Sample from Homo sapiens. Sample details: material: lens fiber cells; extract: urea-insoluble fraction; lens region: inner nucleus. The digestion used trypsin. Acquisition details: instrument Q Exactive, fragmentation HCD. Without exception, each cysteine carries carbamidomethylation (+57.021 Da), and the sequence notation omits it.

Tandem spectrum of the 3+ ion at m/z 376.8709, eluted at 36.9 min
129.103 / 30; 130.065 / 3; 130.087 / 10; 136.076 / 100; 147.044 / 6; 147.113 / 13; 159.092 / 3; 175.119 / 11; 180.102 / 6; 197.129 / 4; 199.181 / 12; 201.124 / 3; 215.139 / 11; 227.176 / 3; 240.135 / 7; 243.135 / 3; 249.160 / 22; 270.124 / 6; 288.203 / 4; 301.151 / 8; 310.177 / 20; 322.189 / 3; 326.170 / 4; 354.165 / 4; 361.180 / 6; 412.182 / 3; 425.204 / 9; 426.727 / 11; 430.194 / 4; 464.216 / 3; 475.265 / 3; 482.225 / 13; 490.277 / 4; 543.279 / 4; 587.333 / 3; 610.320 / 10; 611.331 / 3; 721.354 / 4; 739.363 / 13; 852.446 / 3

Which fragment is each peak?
[(147.113, "y1 +K"), (310.177, "y2 +Y"), (425.204, "y3 +D"), (482.225, "y4 +G"), (610.320, "y5 +K"), (739.363, "y6 +E"), (852.446, "y7 +L"), (426.727, "y7²⁺"), (129.103, "y1-H2O"), (130.087, "y1-NH3"), (464.216, "y4-H2O"), (721.354, "y6-H2O"), (361.180, "y6-H2O²⁺"), (249.160, "a2"), (199.181, "internal LL-CO"), (215.139, "internal LE-CO"), (227.176, "internal LL"), (243.135, "internal LE"), (301.151, "internal KGD"), (430.194, "internal EKGD"), (136.076, "imm(Y)")]

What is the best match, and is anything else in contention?
* YLLEKGDYK [firm]

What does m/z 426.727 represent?
m/z: 426.727 | Ion: y7²⁺ | Description: the last 7 residues (LEKGDYK), charge 2+